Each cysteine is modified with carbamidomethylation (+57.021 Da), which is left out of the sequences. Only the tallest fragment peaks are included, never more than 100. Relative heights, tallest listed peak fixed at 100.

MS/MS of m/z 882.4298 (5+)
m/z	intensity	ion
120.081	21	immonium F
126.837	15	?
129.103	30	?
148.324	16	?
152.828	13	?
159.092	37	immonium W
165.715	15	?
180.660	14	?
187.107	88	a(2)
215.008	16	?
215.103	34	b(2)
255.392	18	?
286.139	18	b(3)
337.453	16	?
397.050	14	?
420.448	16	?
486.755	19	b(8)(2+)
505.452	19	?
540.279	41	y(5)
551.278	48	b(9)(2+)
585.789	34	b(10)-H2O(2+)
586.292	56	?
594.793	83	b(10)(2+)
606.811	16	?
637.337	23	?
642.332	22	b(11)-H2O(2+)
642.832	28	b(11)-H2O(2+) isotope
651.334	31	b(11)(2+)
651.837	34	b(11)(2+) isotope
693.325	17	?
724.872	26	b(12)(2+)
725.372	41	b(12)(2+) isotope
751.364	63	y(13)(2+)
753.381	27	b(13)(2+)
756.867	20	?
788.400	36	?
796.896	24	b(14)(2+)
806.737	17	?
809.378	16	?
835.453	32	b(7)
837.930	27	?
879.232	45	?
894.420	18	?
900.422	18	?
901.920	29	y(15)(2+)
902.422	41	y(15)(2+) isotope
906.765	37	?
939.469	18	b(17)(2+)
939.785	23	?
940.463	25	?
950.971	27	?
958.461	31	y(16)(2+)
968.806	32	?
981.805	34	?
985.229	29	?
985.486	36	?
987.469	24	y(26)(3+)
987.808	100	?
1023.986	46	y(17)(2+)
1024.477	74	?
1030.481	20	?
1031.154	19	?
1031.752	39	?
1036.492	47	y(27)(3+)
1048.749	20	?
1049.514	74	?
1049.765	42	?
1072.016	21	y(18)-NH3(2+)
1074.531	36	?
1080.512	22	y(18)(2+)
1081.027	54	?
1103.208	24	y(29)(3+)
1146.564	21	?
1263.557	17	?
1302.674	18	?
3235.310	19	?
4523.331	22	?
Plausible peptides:
#1 DVAWHLLHESLFGSVADDQKLMIWDTRCNNTSKPSHTV - fairly high, 90%
Chemical formula: C193H295N55O60S2
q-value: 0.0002
Protein: Probable histone-binding protein Caf1 (LOC113509042, A0A7E5X604)
Residues: 234-271
Organism: Trichoplusia ni
Order taken from the database: D1-V2, W4-L7, V15-D17, D18-K20, W24-D25, T26-K33, P34-V38

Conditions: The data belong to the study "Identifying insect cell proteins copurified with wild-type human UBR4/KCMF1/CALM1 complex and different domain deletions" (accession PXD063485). The sample comes from Trichoplusia ni. Conditions of this sample: strain: High Five cells; material: purified recombinant human UBR4/KCMF1/CALM1 complex with copurified insect proteins; extract: HisTrap affinity and size-exclusion purification. The protease used was Asp-N. Acquired on Orbitrap Exploris 480 with HCD.